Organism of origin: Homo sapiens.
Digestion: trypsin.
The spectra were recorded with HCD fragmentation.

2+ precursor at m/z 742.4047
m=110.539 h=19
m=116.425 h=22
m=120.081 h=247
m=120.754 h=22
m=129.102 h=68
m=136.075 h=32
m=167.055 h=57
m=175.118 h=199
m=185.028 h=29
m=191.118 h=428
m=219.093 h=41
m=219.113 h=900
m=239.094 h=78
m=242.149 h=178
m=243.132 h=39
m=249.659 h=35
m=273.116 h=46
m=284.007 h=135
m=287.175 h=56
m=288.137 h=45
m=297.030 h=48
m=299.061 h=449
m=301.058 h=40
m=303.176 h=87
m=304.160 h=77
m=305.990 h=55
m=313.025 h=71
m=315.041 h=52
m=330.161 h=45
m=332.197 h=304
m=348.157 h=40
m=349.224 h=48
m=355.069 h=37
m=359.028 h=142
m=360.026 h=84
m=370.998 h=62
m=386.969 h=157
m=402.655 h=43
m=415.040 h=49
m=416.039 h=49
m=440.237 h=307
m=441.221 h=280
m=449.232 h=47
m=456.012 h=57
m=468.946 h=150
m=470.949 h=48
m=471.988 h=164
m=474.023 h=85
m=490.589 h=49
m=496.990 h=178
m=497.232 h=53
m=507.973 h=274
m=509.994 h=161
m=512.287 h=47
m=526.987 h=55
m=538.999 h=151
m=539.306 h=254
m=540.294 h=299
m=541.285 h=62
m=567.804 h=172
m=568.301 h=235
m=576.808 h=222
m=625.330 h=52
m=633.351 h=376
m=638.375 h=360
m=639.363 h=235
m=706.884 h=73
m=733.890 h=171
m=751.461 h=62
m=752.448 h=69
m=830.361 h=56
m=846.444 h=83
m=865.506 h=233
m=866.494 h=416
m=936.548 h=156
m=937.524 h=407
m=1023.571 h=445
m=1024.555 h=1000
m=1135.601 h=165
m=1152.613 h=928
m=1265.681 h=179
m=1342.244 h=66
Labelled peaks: 1024.555 [y9] | 1152.613 [y10] | 219.113 [b2] | 191.118 [a2] | 866.494 [y7] | 937.524 [y8] | 633.351 [y11++] | 638.375 [y5] | 440.237 [y3] | 332.197 [b3] | 539.306 [y4] | 120.081 [imm(F)] | 568.301 [y10-NH3++] | 576.808 [y10++] | 175.118 [y1] | 242.149 [internal IQ] | 567.804 [y10-H2O++] | 733.890 [precursor-NH3++] | 303.176 [y2] | 846.444 [b8] | 706.884 [y12++] | 751.461 [y6]
Proposed peptide: AFIQSAN(+0.98)LVVHQR
Posterior probability: 75%
Also possible: AFIQ(+0.98)SANLVVHQR - 20%
Precursor neutral mass: 1482.795 Da